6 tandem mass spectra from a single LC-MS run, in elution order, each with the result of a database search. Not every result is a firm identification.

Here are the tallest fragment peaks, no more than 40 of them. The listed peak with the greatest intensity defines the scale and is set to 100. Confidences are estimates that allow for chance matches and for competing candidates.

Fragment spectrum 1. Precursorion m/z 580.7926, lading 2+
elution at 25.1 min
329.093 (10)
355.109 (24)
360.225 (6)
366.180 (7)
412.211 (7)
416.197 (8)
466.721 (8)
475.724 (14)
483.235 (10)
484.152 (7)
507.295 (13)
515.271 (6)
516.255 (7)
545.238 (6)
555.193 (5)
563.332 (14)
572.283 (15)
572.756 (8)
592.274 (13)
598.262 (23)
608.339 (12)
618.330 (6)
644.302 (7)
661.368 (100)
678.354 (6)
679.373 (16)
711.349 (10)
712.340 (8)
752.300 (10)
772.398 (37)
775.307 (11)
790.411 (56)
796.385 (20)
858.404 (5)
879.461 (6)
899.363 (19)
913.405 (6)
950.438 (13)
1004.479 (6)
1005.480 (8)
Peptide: RNPDDIFQR (very high, 98%)
Calculated mass: 1159.5734 Da
Ions assigned:
- b4, 483.235
- y4, 563.332
- precursor-NH3²⁺, 572.283
- b5, 598.262
- y5, 678.354
- b6, 711.349
- b7, 858.404
- y8, 1004.479
- y8 13C, 1005.480

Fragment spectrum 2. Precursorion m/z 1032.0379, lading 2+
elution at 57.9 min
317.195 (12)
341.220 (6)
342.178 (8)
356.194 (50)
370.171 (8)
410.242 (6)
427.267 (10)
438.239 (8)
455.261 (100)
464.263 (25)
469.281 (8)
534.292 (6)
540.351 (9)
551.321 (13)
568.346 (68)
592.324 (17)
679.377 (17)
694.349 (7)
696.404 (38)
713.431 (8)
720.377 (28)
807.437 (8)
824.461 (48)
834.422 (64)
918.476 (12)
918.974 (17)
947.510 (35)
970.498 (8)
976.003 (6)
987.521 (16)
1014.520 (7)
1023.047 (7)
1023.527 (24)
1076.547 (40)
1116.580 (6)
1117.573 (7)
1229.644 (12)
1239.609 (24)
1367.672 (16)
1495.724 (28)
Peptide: LNQVIQQYEINQQFAAR (very high, 99%)
Calculated mass: 2062.0596 Da
Ions assigned:
- y3, 317.195
- internal QVI, 341.220
- internal NQV, 342.178
- b3, 356.194
- a4, 427.267
- b4-NH3, 438.239
- b4, 455.261
- y4, 464.263
- internal QVIQ, 469.281
- a5, 540.351
- b5-NH3, 551.321
- b5, 568.346
- y5, 592.324
- b6-NH3, 679.377
- b6, 696.404
- y6, 720.377
- b7-NH3, 807.437
- b7, 824.461
- y7, 834.422
- y15²⁺, 918.476
- y15²⁺ 13C, 918.974
- y8, 947.510
- b8-NH3, 970.498
- b8, 987.521
- precursor-H2O²⁺, 1023.047
- precursor-NH3²⁺, 1023.527
- y9, 1076.547
- b9, 1116.580
- b10, 1229.644
- y10, 1239.609
- y11, 1367.672
- y12, 1495.724

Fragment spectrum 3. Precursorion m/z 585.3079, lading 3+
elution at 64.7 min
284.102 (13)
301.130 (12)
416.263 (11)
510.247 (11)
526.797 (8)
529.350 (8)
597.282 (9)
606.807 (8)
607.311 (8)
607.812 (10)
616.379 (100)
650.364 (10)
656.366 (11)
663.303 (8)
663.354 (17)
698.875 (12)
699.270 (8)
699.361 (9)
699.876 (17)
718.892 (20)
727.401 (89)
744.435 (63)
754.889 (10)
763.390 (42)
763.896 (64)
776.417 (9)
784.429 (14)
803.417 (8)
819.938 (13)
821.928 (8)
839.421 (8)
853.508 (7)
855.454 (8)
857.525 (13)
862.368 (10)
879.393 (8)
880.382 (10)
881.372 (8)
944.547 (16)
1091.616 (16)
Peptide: WNPGHAFSLQSIQLR (very high, 99%)
Calculated mass: 1752.9060 Da
Ions assigned:
- b2-NH3, 284.102
- b2, 301.130
- y3, 416.263
- internal PGHAF, 510.247
- y4, 529.350
- internal PGHAFS, 597.282
- y5, 616.379
- y11²⁺, 650.364
- b6, 663.303
- y13-NH3²⁺, 718.892
- y13²⁺, 727.401
- y6, 744.435
- y14²⁺, 784.429
- y7, 857.525
- b8-H2O, 879.393
- b8-NH3, 880.382
- y8, 944.547
- y9, 1091.616

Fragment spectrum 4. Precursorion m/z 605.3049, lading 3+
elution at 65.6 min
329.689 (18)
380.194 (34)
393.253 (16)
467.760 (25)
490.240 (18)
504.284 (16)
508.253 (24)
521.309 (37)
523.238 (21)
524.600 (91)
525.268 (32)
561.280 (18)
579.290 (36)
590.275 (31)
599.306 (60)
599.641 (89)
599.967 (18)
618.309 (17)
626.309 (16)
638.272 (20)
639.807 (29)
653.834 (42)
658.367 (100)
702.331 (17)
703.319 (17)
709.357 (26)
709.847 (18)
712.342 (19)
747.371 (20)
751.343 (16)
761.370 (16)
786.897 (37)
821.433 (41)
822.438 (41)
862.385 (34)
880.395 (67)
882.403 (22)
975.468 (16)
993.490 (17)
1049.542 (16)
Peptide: ELHQAWDLYHQVFK (very high, 99%)
Calculated mass: 1812.8948 Da
Ions assigned:
- y5²⁺, 329.689
- b3, 380.194
- y3, 393.253
- y7²⁺, 467.760
- b4-H2O, 490.240
- y4-NH3, 504.284
- b4, 508.253
- y4, 521.309
- y12³⁺, 524.600
- y8²⁺, 525.268
- b5-H2O, 561.280
- b5, 579.290
- precursor-H2O³⁺, 599.306
- precursor-H2O³⁺ 13C, 599.641
- y9²⁺, 618.309
- y10²⁺, 653.834
- y5, 658.367
- b11-H2O²⁺, 702.331
- y11-NH3²⁺, 709.357
- y6, 821.433
- y6 13C, 822.438
- b7-H2O, 862.385
- b7, 880.395
- b8-H2O, 975.468
- b8, 993.490
- y8, 1049.542

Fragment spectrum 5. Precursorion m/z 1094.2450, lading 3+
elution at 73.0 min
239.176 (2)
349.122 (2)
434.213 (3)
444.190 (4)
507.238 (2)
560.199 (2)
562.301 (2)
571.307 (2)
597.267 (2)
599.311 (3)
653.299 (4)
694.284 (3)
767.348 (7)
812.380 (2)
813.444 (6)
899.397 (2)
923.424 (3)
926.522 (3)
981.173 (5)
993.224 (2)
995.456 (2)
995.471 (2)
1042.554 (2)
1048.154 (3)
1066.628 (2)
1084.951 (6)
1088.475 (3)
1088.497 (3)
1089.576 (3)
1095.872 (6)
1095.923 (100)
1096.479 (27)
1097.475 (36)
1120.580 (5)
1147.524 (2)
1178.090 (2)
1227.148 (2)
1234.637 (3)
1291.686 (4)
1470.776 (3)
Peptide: LLDEGATILDIGGVSTRPGSIAPSEEEELRR (low, 60%)
Ions assigned:
- a6, 571.307
- b6, 599.311
- b8, 813.444
- b9, 926.522
- y21²⁺, 1120.580
- y22²⁺, 1178.090
- y23²⁺, 1234.637

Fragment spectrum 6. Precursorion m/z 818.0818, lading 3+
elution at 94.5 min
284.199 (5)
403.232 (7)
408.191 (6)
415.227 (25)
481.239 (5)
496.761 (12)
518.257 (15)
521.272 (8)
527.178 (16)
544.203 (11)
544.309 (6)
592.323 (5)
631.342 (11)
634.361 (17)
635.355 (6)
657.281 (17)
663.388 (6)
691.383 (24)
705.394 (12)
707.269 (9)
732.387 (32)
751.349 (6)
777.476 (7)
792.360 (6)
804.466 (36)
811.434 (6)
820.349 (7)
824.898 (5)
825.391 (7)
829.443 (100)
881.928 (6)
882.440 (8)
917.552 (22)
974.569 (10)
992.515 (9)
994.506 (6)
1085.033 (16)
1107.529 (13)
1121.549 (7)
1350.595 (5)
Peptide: VIAPYYLLGQDQDFPTLDLDR (high, 90%)
Calculated mass: 2451.2322 Da
Ions assigned:
- b3, 284.199
- y3, 403.232
- y7²⁺, 415.227
- y4, 518.257
- b5, 544.309
- y5, 631.342
- y6, 732.387
- y13-H2O²⁺, 751.349
- y7-H2O, 811.434
- y7, 829.443
- y18²⁺, 1085.033

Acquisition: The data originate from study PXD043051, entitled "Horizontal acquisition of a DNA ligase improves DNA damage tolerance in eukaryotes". Sample origin: Adineta vaga. Sample details: material: whole animal soluble protein extract. Peptides were produced with trypsin as the protease. Data were collected on timsTOF Pro.